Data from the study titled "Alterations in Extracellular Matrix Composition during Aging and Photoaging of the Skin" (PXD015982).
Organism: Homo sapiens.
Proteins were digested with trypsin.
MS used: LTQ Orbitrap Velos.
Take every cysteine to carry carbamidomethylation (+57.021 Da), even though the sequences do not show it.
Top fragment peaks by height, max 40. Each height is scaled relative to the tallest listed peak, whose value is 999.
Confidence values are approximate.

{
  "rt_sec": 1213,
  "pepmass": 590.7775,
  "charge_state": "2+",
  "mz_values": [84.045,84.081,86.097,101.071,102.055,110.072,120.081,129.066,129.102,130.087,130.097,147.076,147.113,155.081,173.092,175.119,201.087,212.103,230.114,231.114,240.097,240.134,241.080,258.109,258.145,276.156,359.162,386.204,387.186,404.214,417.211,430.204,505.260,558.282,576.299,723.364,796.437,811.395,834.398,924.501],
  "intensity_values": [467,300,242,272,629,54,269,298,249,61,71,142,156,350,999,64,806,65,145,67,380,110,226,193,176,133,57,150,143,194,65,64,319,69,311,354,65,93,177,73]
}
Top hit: AEEQFATQEK [high]
Elemental formula: C50H77N13O20
Calculated mass: 1179.5408 Da
Error: -0.3 ppm
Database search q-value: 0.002
Protein match: Trichohyalin (TCHH, Q07283)
Organism: Homo sapiens
Measured neutral mass: 1179.540 Da
Ions assigned:
mz,ion
173.092,a2
201.087,b2
102.055,Imm-E
84.045,Imm-E-H2O
240.097,internal EQ-H2O
723.364,y6
505.260,y4
576.299,y5
84.081,Imm-K-NH3
101.071,Imm-Q
120.081,Imm-F
129.102,y1-H2O
404.214,y3
258.109,internal EQ
834.398,y7-NH3
258.145,y2-H2O
147.113,y1
386.204,y3-H2O
230.114,internal TQ
387.186,y3-NH3
276.156,y2
558.282,y5-H2O
417.211,y7-H2O^2+
212.103,internal TQ-H2O
130.087,y1-NH3